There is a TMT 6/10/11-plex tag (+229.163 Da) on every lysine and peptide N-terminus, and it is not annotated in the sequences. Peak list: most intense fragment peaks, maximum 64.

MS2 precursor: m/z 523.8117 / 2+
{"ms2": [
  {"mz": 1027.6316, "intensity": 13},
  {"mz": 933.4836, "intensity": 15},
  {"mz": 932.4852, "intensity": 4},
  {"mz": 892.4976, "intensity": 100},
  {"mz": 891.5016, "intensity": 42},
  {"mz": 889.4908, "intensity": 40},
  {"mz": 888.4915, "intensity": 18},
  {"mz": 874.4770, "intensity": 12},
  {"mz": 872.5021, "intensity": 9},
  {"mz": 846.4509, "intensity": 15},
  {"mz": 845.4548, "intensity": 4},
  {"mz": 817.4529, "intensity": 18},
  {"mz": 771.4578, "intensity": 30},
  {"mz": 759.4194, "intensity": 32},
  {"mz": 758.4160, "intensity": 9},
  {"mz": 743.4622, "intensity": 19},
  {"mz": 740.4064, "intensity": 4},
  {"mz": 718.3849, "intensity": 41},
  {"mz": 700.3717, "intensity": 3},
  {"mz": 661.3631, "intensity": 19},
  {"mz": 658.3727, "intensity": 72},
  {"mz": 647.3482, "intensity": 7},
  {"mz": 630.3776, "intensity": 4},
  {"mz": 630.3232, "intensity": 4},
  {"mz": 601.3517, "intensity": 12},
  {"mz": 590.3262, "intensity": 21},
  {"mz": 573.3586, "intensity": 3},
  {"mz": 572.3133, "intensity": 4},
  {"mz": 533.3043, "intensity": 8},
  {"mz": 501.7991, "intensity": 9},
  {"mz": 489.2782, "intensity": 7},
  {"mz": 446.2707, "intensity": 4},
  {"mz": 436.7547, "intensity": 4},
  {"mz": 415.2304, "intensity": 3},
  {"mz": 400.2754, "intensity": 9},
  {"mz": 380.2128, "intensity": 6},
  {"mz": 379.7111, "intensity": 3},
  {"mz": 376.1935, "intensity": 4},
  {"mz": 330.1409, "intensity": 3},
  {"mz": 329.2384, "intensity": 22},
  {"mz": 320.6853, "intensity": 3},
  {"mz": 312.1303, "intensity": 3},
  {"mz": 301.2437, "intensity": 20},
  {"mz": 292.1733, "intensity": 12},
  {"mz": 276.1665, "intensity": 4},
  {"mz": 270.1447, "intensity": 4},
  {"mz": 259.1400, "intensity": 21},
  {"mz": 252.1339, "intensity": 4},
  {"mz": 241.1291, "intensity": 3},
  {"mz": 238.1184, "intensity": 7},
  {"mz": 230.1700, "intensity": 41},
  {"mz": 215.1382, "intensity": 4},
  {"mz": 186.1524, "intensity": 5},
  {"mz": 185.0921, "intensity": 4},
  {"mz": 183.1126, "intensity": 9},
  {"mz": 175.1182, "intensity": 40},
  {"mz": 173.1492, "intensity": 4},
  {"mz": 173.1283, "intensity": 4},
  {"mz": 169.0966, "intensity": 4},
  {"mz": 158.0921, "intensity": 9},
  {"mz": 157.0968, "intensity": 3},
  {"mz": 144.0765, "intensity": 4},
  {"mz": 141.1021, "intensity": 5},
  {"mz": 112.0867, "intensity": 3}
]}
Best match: VANSGITR
Reliability: 99%
Modified residues: only the fixed ones
Molecular formula: C41[13C]4H80N13[15N]O14
Precursor mass error: +0.5 ppm
Bond coverage: 7 of 7
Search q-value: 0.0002
Taxon: Canis lupus
Residues whose order the peaks leave open: none
Assignments: 175.1182 = y1; 276.1665 = y2; 446.2707 = y4; 533.3043 = y5; 647.3482 = y6; 718.3849 = y7; 329.2384 = b1; 400.2754 = b2; 601.3517 = b4; 658.3727 = b5; 771.4578 = b6; 872.5021 = b7; 158.0921 = y1-NH3; 259.1400 = y2-NH3; 630.3232 = y6-NH3; 700.3717 = y7-H2O; 301.2437 = a1; 573.3586 = a4; 630.3776 = a5; 743.4622 = a6; 330.1409 = int ANSG; 112.0867 = imm. R-NH3; 230.1700 = cleaved tag

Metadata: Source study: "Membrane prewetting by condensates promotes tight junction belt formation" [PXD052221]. Organism of origin: Canis lupus familiaris. Sample conditions: strain: MDCK-II. The proteins were cleaved with trypsin. MS instrument: Orbitrap Fusion Lumos.